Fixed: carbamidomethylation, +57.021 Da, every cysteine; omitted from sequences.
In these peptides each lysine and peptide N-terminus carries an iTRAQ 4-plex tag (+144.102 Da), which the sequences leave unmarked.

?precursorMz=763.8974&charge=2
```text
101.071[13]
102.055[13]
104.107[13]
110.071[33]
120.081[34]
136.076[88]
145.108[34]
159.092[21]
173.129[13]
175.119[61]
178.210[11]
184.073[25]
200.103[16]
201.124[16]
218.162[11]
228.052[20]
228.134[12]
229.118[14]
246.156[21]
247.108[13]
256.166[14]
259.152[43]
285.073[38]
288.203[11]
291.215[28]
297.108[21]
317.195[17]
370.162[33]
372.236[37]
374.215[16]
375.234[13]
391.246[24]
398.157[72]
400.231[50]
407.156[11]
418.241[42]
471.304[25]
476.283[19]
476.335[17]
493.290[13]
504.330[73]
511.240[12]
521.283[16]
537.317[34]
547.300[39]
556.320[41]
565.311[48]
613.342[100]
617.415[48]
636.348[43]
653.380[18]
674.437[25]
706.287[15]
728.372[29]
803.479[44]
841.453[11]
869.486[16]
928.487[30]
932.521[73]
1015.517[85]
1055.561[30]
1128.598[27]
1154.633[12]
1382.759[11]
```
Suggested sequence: VFLLGEEVAQYD
Est. probability: 0.99
Mods: only the fixed ones
Precursor mass error: +1.1 ppm
Intensity explained: 27%
Bonds covered: 7 of 11
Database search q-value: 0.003
From protein: Pyruvate dehydrogenase E1 component subunit beta, mitochondrial (Pdhb, Q9D051)
Residues: 53-64
Organism: Mus musculus
Stretches of unproven order: V1-F2, V8-Q10, Y11-D12
Matched peaks: 136.08 -> imm Y, 932.52 -> b7, 504.33 -> b3, 617.42 -> b4, 803.48 -> b6, 120.08 -> imm F, 145.11 -> intact tag, 674.44 -> b5, 391.25 -> b2, 297.11 -> y2, 476.34 -> a3, 101.07 -> imm Q, 102.06 -> imm E, 407.16 -> y3-H2O

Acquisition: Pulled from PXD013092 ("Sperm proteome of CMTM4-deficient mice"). Sample source (organism): Mus musculus. Sample details: material: sperm; itraq mix: Cmtm4 knockout and wild type. The proteins underwent trypsin digestion. Recorded on Q Exactive.